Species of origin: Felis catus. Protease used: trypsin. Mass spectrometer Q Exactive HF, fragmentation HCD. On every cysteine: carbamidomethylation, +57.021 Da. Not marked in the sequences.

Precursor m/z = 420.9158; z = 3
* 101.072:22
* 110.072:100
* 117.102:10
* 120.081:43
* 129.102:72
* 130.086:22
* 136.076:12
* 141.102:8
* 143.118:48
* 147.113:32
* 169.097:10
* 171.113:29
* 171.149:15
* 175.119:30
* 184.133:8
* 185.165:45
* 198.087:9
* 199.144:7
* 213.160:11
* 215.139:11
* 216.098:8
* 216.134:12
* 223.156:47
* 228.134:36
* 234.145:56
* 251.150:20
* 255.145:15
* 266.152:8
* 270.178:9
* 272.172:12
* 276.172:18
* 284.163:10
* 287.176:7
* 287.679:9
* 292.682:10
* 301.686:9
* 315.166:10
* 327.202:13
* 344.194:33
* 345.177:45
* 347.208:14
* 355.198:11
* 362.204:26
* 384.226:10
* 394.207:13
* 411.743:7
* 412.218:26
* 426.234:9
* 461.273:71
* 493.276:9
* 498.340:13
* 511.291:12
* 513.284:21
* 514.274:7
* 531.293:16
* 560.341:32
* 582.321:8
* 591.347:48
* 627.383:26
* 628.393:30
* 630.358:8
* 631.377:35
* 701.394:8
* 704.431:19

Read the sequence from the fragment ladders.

For precursor m/z 420.9158 and charge 3+: neutral mass 1259.726 Da.

The y-ion series, read from the C-terminus, with a start of 19.018 (water plus a proton):
y1 147.113: +128.095 = K
y2 234.145: +87.032 = S
y3 362.204: +128.059 = Q
y4 461.273: +99.069 = V
y5 560.341: +99.068 = V
y6 631.377: +71.036 = A
From the end of the y ladder to the whole peptide (MH+): 629.36 = a gap that this step does not resolve

b series, N-terminal end first, starting from the mass of a proton (1.007):
b2 276.172: +275.165 = a gap that could be F + K
b3 347.208: +71.036 = A
b5 531.293: +184.085 = a gap that could be P + S
b6 630.358: +99.065 = V
b7 701.394: +71.036 = A

Combined: <gap 275.165>A<gap 184.085>VAVVQSK. These steps give only the mass of each gap.

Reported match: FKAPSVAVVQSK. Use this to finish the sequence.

275.165 = FK (calculated 275.163)
184.085 = PS (calculated 184.085)
Total: 1259.724 Da calculated, 1259.726 Da from the precursor.

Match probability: 0.99
Fragment ions: {"y1-H2O": 129.102, "y4": 461.273, "y2": 234.145, "y3-NH3": 345.177, "F immonium": 120.081, "y6": 631.377, "y3-H2O": 344.194, "y5": 560.341, "y1": 147.113, "y3": 362.204, "y1-NH3": 130.086, "Q immonium": 101.072, "b5-H2O": 513.284, "b2": 276.172, "b5": 531.293, "b3": 347.208, "int. VVQ": 327.202, "y2-H2O": 216.134, "int. APSV": 355.198, "int. PSV": 284.163, "int. VQS": 315.166, "int. KAPS": 384.226, "b6": 630.358, "b5^2": 266.152, "b7": 701.394}